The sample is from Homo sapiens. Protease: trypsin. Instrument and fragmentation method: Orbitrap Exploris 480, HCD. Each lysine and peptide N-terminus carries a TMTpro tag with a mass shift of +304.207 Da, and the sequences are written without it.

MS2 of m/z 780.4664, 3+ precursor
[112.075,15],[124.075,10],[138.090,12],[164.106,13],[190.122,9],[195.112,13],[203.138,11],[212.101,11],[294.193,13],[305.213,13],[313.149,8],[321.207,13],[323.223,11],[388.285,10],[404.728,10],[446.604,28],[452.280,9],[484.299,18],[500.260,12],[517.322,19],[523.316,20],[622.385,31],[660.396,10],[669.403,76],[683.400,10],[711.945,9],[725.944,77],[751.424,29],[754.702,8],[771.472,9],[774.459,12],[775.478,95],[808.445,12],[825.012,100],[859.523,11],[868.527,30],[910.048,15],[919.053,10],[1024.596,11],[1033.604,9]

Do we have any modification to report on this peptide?
Nope.

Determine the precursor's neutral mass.
Computed: 2338.377 Da. Method: (m/z − 1.00728) × 3.

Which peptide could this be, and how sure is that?
FAVEGPKLVVSTQTALA
Chance of being right: 0.99
Could also be: nothing close

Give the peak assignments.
{"203.138": "y2", "452.280": "b1", "523.316": "b2", "622.385": "b3", "751.424": "b4", "808.445": "b5", "669.403": "b7²⁺", "725.944": "b8²⁺", "775.478": "b9²⁺", "825.012": "b10²⁺", "868.527": "b11²⁺", "919.053": "b12²⁺", "1033.604": "b14²⁺", "660.396": "b7-H2O²⁺", "859.523": "b11-H2O²⁺", "910.048": "b12-H2O²⁺", "1024.596": "b14-H2O²⁺", "774.459": "p-H2O³⁺", "305.213": "tag ion"}

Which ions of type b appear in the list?
b1, b2, b3, b4, b5, b7, b8, b9, b10, b11, b12 and b14.